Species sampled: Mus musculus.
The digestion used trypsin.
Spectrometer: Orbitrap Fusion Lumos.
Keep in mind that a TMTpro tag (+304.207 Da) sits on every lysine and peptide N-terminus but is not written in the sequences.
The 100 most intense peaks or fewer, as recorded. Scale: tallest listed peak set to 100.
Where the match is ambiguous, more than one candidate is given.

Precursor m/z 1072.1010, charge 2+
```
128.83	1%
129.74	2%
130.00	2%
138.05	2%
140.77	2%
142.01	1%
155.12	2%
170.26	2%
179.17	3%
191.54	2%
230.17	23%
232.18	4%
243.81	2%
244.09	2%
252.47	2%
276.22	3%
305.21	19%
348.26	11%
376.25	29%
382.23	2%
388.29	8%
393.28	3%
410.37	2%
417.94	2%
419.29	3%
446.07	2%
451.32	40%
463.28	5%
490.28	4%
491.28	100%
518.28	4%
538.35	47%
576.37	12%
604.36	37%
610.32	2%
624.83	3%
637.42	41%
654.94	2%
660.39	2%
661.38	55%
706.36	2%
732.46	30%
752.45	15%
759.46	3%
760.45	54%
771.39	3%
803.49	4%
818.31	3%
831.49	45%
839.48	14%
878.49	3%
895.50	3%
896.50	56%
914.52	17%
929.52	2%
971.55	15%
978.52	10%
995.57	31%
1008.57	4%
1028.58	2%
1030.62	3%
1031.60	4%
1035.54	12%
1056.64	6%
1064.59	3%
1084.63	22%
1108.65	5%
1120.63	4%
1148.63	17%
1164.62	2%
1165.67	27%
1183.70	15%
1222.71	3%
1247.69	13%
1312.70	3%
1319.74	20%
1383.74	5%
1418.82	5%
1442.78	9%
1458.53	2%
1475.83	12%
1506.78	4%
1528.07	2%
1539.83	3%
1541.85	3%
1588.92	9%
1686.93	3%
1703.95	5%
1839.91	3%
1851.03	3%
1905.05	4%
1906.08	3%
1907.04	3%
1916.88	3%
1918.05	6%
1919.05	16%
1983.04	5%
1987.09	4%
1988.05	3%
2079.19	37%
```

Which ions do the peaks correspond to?
y1 +K at 451.32; y2 +S at 538.35; y3 +V at 637.42; y4 +D at 752.45; y5 +S at 839.48; y6 +G at 896.50; y7 +V at 995.57; y8 +I at 1108.65; y9 +G at 1165.67; y10 +M[Oxidation] at 1312.70; y11 +A at 1383.74; y13 +GV at 1539.83; b1 +A at 376.25; b2 +D at 491.28; b3 +I at 604.36; b4 +G at 661.38; b5 +V at 760.45; b6 +A at 831.49; b7 +M[Oxidation] at 978.52; b8 +G at 1035.54; b9 +I at 1148.63; b10 +V at 1247.69; b13 +GSD at 1506.78; y6-H2O at 878.49; y11-CH4SO at 1319.74; y12-CH4SO at 1418.82; y13-CH4SO at 1475.83; y14-CH4SO at 1588.92; y15-CH4SO at 1703.95; b7-CH4SO at 914.52; b8-CH4SO at 971.55; b9-CH4SO at 1084.63; b10-CH4SO at 1183.70; b13-CH4SO at 1442.78; b14-CH4SO at 1541.85; a1 at 348.26; a2 at 463.28; a3 at 576.37; a5 at 732.46; a6 at 803.49; a9 at 1120.63; cleaved tag at 305.21

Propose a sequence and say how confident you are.
ADIGVAM[Oxidation]GIVGSDVSK, almost certain

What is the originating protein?
Sodium/potassium-transporting ATPase subunit alpha-1 (Atp1a1, Q8VDN2), residues 728 to 743.